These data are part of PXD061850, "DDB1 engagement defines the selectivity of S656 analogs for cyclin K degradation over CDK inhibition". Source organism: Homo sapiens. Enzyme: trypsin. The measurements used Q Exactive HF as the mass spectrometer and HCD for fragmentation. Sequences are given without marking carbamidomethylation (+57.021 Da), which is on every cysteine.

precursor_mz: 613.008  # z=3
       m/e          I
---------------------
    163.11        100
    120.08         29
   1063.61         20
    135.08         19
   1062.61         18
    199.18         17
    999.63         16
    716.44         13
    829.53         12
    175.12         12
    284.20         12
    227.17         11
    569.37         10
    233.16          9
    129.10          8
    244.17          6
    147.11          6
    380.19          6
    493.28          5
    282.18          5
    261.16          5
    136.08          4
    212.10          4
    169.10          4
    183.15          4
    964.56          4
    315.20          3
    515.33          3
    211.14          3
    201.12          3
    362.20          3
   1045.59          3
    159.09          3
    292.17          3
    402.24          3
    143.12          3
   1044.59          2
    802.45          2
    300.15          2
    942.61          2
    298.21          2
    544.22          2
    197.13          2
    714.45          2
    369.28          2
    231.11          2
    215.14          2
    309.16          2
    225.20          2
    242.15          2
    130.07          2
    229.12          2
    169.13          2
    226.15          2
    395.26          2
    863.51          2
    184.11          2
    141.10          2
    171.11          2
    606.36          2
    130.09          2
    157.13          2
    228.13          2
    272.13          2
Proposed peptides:
#1 [+26.0157]-NAPAIIFIDELDAIAPK, probability 75%
Precursor neutral mass: 1836.002 Da
Ions assigned:
120.08: imm. F
129.10: y1-H2O
130.09: y1-NH3
147.11: y1
184.11: a2
212.10: b2
226.15: y2-H2O
244.17: y2
309.16: b3
315.20: y3
380.19: b4
493.28: b5
606.36: b6